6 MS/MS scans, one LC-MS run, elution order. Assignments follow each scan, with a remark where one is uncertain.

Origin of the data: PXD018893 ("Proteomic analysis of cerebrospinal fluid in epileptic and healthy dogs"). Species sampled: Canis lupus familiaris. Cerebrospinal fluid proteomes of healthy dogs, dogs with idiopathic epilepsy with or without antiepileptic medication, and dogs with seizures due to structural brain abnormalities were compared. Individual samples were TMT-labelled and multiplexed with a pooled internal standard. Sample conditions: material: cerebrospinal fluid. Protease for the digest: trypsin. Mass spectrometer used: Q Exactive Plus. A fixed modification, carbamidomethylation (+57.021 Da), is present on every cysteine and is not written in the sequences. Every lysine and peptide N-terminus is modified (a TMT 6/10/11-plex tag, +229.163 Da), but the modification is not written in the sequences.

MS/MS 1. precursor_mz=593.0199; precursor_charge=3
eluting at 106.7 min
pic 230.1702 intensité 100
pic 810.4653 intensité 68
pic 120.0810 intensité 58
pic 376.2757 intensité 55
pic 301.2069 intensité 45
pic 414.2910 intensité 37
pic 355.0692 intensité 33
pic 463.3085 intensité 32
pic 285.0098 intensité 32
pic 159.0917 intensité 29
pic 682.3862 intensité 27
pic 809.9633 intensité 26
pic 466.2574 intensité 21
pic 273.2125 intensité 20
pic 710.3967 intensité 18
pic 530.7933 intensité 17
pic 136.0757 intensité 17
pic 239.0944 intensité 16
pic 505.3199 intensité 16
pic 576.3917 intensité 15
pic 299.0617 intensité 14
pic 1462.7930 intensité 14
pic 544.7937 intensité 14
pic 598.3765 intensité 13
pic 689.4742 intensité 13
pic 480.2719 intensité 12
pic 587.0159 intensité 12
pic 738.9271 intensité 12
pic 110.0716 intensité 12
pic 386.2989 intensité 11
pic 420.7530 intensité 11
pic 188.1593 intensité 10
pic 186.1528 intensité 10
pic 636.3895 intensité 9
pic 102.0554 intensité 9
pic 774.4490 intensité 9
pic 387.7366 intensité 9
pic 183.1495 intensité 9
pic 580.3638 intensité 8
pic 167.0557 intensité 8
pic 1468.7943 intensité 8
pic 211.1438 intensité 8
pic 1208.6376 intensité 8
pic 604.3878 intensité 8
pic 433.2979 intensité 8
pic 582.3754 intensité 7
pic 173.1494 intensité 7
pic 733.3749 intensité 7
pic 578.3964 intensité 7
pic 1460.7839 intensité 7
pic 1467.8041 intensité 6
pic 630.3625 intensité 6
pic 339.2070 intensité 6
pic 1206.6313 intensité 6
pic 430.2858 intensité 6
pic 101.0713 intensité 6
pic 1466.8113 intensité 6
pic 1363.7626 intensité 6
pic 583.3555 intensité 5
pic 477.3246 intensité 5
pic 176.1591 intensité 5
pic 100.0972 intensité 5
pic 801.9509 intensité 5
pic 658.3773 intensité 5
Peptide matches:
  ALPSPIEEIISK + a sodium ion in place of a proton (+21.982 Da) (site open), probable, 90%
Neutral mass: 1776.038 Da
Fragment annotation: 102.0554 -> E immonium, 230.1702 -> whole tag, 273.2125 -> a1, 301.2069 -> b1, 376.2757 -> y1, 386.2989 -> a2, 414.2910 -> b2, 420.7530 -> y5^2, 463.3085 -> y2, 576.3917 -> y3, 580.3638 -> b4-H2O, 587.0159 -> precursor-H2O^3, 598.3765 -> b4, 682.3862 -> y10^2, 689.4742 -> y4, 738.9271 -> y11^2, 1363.7626 -> y10

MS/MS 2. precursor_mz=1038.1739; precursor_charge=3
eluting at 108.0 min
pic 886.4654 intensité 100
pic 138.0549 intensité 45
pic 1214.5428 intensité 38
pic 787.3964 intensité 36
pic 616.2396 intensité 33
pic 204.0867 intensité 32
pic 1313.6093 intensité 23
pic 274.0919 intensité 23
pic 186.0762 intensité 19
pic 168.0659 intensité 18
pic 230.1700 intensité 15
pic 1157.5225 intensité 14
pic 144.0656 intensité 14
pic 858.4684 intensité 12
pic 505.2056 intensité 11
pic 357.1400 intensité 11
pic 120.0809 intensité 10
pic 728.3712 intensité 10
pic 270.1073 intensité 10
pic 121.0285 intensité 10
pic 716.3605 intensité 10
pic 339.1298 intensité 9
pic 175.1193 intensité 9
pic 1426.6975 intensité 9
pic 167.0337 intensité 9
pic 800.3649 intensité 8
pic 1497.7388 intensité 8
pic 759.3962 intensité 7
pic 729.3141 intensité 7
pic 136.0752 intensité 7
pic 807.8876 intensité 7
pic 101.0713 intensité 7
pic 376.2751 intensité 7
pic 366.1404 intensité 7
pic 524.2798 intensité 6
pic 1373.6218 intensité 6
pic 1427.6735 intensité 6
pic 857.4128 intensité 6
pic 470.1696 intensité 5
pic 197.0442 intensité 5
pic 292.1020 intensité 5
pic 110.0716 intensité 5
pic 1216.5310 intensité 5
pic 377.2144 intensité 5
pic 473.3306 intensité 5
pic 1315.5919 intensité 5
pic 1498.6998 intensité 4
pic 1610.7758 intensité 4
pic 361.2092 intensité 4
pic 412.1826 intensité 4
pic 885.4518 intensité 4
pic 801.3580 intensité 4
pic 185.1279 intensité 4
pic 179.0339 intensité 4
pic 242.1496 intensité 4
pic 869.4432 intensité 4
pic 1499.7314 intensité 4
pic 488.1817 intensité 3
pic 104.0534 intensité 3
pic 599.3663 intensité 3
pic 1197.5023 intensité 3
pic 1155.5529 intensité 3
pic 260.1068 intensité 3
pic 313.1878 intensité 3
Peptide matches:
  MGPSNAVPGDSMQLAIVGGNEEGFFTTR with an M+1 precursor, secure, 99%
Bonds covered: 14 of 27
Taxon: Canis lupus
Neutral mass: 3111.500 Da (M+1 peak)
Residues the ladder does not order: G2-N5, P8-L14, G19-E21, G23-F24
Fragment annotation: 101.0713 -> Q immonium, 104.0534 -> M immonium, 120.0809 -> F immonium, 175.1193 -> y1, 185.1279 -> internal-LA, 230.1700 -> whole tag, 242.1496 -> internal-QL, 260.1068 -> internal-MQ, 270.1073 -> internal-PGD, 313.1878 -> internal-QLA, 357.1400 -> internal-PGDS, 361.2092 -> b1, 377.2144 -> y3, 488.1817 -> internal-PGDSM, 524.2798 -> y4, 616.2396 -> internal-PGDSMQ, 716.3605 -> b5, 728.3712 -> y6, 759.3962 -> a6, 787.3964 -> b6, 857.4128 -> y7, 858.4684 -> a7, 869.4432 -> b7-NH3, 886.4654 -> b7, 1157.5225 -> y10, 1214.5428 -> y11, 1313.6093 -> y12, 1426.6975 -> y13, 1497.7388 -> y14

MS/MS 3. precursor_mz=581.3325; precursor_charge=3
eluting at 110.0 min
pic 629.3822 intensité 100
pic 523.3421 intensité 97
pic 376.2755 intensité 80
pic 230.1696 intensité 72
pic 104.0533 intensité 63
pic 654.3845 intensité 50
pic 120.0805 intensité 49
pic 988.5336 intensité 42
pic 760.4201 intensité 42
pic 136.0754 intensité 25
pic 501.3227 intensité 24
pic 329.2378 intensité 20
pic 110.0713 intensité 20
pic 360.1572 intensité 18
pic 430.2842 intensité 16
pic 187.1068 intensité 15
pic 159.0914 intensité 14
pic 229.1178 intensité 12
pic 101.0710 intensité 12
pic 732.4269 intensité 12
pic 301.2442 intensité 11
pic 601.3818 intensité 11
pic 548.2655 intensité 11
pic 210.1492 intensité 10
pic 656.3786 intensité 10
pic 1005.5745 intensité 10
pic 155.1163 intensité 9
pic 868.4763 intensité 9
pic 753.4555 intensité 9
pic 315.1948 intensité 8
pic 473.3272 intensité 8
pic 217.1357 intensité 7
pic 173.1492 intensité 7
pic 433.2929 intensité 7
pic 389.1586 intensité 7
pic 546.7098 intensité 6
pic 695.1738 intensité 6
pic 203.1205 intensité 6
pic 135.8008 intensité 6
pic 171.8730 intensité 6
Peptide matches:
  VTAQMLDVMFK with an M+1 precursor, secure, 99%
Bonds covered: 10 of 10
Taxon: Canis lupus
Neutral mass: 1740.976 Da (M+1 peak)
Residues the ladder does not order: none
Fragment annotation: 101.0710 -> Q immonium, 104.0533 -> M immonium, 120.0805 -> F immonium, 229.1178 -> internal-LD, 230.1696 -> whole tag, 301.2442 -> a1, 329.2378 -> b1, 360.1572 -> internal-MLD, 376.2755 -> y1, 430.2842 -> b2, 473.3272 -> a3, 501.3227 -> b3, 523.3421 -> y2, 601.3818 -> a4, 629.3822 -> b4, 654.3845 -> y3, 732.4269 -> a5, 753.4555 -> y4, 760.4201 -> b5, 868.4763 -> y5, 988.5336 -> b7

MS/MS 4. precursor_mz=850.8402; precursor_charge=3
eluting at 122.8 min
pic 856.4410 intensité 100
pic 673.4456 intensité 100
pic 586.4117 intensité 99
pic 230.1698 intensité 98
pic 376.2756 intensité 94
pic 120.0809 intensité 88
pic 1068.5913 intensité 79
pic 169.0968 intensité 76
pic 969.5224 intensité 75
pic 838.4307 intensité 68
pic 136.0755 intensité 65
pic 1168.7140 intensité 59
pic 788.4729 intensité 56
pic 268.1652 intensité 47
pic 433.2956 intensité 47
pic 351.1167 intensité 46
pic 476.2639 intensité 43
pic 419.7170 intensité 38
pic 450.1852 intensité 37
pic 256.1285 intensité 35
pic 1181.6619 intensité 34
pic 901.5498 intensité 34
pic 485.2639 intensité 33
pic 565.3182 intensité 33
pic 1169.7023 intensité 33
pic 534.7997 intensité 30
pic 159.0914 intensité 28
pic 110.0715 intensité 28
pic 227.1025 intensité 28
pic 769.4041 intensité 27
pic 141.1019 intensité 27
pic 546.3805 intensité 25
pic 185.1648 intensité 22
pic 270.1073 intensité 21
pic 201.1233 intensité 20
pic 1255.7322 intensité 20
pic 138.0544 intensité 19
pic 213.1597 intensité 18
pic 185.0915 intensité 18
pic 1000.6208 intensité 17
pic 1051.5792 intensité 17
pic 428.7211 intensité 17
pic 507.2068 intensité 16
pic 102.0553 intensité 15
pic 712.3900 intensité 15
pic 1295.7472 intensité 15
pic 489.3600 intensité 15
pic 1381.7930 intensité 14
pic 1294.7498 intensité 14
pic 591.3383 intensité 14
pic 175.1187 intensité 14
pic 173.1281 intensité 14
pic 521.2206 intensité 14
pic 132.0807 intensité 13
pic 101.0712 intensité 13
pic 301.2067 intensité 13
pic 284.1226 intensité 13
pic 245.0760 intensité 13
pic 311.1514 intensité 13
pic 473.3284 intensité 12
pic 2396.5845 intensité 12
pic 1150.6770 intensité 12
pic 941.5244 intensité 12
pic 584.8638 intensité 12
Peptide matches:
  ATYFGSIVLLSPAVIDSPLK with an M+1 precursor, secure, 99%
Bonds covered: 17 of 19
Taxon: Canis lupus
Neutral mass: 2549.499 Da (M+1 peak)
Residues the ladder does not order: T2-Y3, P12-A13
Fragment annotation: 120.0809 -> F immonium, 136.0755 -> Y immonium, 141.1019 -> internal-PA-CO, 169.0968 -> internal-PA, 173.1281 -> internal-SI-CO, 185.0915 -> internal-SP, 185.1648 -> internal-IV-CO, 201.1233 -> internal-SI, 213.1597 -> internal-IV, 230.1698 -> whole tag, 256.1285 -> internal-SPA, 268.1652 -> internal-PAV, 301.2067 -> b1, 376.2756 -> y1, 489.3600 -> y2, 565.3182 -> b3, 584.8638 -> y9^2, 586.4117 -> y3, 673.4456 -> y4, 712.3900 -> b4, 769.4041 -> b5, 788.4729 -> y5, 838.4307 -> b6-H2O, 856.4410 -> b6, 901.5498 -> y6, 941.5244 -> a7, 969.5224 -> b7, 1000.6208 -> y7, 1068.5913 -> b8, 1168.7140 -> y9, 1181.6619 -> b9, 1255.7322 -> y10, 1294.7498 -> b10, 1295.7472 -> b10 isotope, 1381.7930 -> b11

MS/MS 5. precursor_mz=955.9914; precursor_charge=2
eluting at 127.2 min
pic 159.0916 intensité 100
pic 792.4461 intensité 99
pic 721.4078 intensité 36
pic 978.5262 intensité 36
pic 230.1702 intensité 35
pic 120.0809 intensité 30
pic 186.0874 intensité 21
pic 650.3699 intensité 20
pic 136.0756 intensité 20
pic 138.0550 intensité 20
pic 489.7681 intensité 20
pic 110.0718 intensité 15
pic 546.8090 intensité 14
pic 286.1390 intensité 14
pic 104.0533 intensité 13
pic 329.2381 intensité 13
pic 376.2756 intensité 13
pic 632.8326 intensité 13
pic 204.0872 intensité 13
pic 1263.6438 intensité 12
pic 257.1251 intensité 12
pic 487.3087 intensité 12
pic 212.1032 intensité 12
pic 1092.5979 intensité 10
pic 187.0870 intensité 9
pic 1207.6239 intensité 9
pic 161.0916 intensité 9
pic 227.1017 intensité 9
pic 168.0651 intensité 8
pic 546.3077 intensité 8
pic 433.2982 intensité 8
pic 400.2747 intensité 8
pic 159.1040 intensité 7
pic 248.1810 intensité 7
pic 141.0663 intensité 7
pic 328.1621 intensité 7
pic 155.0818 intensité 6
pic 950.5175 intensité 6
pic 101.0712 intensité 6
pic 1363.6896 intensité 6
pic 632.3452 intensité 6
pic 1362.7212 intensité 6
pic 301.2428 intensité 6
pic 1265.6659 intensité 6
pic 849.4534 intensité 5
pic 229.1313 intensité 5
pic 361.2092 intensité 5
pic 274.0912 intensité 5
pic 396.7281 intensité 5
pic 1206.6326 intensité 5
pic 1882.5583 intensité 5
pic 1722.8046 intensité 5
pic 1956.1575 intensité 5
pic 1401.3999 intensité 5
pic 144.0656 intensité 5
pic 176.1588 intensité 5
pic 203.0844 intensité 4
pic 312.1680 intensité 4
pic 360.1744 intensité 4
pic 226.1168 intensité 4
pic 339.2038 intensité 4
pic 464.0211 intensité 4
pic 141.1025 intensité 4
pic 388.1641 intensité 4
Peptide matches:
  VASYAAWIDGVMAGGAAA with an M+1 precursor, secure, 99%
Bonds covered: 11 of 17
Taxon: Canis lupus
Neutral mass: 1909.968 Da (M+1 peak)
Residues the ladder does not order: I8-D9, M12-A16
Fragment annotation: 104.0533 -> M immonium, 136.0756 -> Y immonium, 159.0916 -> W immonium, 161.0916 -> y2, 186.0874 -> internal-AGG, 203.0844 -> internal-MA, 230.1702 -> whole tag, 257.1251 -> internal-AGGA, 286.1390 -> internal-IDG, 301.2428 -> a1, 329.2381 -> b1, 400.2747 -> b2, 487.3087 -> b3, 650.3699 -> b4, 721.4078 -> b5, 792.4461 -> b6, 978.5262 -> b7, 1206.6326 -> b9, 1263.6438 -> b10, 1362.7212 -> b11

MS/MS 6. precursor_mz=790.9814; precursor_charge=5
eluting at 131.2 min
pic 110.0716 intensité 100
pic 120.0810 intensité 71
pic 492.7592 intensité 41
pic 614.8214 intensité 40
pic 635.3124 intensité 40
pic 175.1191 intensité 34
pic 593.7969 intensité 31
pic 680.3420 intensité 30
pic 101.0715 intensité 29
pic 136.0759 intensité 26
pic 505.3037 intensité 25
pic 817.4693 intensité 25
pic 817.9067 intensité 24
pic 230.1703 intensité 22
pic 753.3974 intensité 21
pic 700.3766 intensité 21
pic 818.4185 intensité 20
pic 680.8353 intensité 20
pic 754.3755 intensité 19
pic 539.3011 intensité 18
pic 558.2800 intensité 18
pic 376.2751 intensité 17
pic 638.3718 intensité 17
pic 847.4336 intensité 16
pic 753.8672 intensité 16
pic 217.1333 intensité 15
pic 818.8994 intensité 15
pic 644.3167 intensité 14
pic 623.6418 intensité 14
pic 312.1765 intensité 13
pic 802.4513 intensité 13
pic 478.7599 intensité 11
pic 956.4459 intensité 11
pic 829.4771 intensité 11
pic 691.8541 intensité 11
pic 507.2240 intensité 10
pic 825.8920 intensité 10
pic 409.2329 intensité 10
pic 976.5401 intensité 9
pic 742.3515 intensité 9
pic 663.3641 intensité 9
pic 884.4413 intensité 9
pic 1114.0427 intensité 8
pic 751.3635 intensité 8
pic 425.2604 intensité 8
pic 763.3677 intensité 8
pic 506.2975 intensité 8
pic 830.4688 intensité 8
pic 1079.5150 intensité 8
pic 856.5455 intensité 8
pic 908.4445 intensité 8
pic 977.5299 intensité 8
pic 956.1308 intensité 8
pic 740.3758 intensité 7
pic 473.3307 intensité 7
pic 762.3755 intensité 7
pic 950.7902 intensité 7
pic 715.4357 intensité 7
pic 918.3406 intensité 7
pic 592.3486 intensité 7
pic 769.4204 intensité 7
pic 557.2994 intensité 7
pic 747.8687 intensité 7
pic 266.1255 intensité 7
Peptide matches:
  FQPLNFHDMFQPFFDM[Oxidation]IHQAQQAMDVNLHR with an M+3 precursor, uncertain, 55%
  FQPLNFHDMFQP[Oxidation]FFDMIHQAQQAMDVNLHR with an M+3 precursor, outside chance, 15%
  FQPLNFHDMFQPFFDMIH[Oxidation]QAQQAMDVNLHR with an M+3 precursor, outside chance, 10%
The fragments leave the site open.
Neutral mass: 3949.871 Da (M+3 peak)
Fragment annotation (best match): 101.0715 -> Q immonium, 110.0716 -> H immonium, 120.0810 -> F immonium, 175.1191 -> y1, 230.1703 -> whole tag, 266.1255 -> internal-HQ, 312.1765 -> y2, 425.2604 -> y3, 505.3037 -> b2, 507.2240 -> internal-PFFD, 539.3011 -> y4, 557.2994 -> b7^2, 614.8214 -> b8^2, 638.3718 -> y5, 680.3420 -> b9^2, 715.4357 -> b4, 753.3974 -> y6, 753.8672 -> b10^2, 754.3755 -> b10^2 isotope, 817.9067 -> b11^2, 829.4771 -> b5, 884.4413 -> y7, 976.5401 -> b6